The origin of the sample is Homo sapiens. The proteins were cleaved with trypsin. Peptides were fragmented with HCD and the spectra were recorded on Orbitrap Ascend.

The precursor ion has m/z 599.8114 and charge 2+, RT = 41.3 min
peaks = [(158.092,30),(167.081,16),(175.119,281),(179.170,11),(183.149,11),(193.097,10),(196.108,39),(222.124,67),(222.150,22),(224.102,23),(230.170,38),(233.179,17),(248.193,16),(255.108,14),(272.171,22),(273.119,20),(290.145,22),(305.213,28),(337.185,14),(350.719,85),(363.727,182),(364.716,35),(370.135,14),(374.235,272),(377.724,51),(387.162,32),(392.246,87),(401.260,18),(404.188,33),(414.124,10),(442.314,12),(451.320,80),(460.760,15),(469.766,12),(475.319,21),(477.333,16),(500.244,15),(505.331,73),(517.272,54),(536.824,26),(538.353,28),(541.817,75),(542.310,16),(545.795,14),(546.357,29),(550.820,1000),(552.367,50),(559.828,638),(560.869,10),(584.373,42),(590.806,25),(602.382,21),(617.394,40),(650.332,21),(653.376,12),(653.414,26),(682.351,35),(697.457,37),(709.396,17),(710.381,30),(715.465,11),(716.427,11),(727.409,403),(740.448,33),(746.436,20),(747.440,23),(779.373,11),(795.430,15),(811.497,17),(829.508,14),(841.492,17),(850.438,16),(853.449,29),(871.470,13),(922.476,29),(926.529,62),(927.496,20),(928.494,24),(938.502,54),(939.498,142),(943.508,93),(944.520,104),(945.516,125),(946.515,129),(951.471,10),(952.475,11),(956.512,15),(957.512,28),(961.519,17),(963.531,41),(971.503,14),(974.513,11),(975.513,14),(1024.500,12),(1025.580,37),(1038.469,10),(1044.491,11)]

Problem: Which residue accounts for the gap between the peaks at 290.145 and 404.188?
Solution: The match is asparagine (N): gap 114.043, residue mass 114.043.

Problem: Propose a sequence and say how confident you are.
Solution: [+304.2071]-S[+79.9663]PLLNDR
ID confidence: 99%

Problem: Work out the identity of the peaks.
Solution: parent-H3PO4++ = 550.820; y6 = 727.409; y1 = 175.119; b6-H3PO4 = 926.529; y4 = 517.272; b3-H3PO4 = 584.373; b4-H3PO4 = 697.457; b3 = 682.351; y3 = 404.188; y3-NH3 = 387.162; y1-NH3 = 158.092; y6-NH3 = 710.381; tag ion = 305.213; parent-H2O++ = 590.806; y2 = 290.145; y2-NH3 = 273.119; b5-H3PO4 = 811.497; y6-H2O = 709.396; b4 = 795.430; y4-NH3 = 500.244; b6 = 1024.500

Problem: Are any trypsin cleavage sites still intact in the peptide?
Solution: It has none.

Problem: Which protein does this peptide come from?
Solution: Serine/threonine-protein kinase PRP4 homolog (PRP4K, Q13523), residues 368 to 374.

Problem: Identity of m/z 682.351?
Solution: m/z 682.351 is b3: the first 3 residues (SPL), charge 1+.

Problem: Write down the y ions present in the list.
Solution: y1, y2, y3, y4 and y6.